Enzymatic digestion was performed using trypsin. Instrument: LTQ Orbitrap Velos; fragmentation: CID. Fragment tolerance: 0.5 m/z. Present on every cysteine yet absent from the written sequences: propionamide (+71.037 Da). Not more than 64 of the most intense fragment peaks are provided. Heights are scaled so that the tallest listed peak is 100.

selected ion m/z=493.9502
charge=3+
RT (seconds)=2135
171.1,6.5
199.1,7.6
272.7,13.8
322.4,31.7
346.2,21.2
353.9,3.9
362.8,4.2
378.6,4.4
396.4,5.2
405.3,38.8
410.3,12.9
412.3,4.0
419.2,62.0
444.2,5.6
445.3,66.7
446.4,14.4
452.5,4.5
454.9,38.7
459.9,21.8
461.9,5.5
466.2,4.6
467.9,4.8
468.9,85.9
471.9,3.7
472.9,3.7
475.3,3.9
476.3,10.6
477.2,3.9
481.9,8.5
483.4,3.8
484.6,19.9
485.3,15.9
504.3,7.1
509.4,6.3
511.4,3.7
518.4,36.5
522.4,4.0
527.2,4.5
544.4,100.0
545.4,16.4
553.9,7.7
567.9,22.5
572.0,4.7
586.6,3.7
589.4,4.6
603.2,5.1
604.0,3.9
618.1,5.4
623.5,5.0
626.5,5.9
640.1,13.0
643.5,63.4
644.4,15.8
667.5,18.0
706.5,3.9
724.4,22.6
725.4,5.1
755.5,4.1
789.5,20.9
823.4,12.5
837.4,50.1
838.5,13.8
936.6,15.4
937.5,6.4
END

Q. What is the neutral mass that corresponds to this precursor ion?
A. The calculation (m/z − 1.00728) × 3 returns 1478.829 Da.

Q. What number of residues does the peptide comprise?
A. 14 residues.

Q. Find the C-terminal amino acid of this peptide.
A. Lysine (K).

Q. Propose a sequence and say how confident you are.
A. LTHMPSGIVVVAQK
How sure: 0.99
Close rivals: n/a

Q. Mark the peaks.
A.
ion	m/z
y5++	272.7
y6++	322.4
y3	346.2
b7++	362.8
b8-H2O++	410.3
b8++	419.2
y4	445.3
y4 isotope	446.4
b9-H2O++	459.9
b9++	468.9
b4	483.4
b10++	518.4
y5	544.4
y5 isotope	545.4
b11++	567.9
y6	643.5
y6 isotope	644.4
b13++	667.5
b7	724.4
b7 isotope	725.4
b8	837.4
b8 isotope	838.5
b9	936.6
b9 isotope	937.5

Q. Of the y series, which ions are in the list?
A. y3, y4, y5 and y6.

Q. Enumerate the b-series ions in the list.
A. b4, b7, b8, b9, b10, b11 and b13.

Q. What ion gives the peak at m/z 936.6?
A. You are looking at b9 at m/z 936.6, which corresponds to the first 9 residues (LTHMPSGIV), charge 1+.

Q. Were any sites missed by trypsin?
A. No.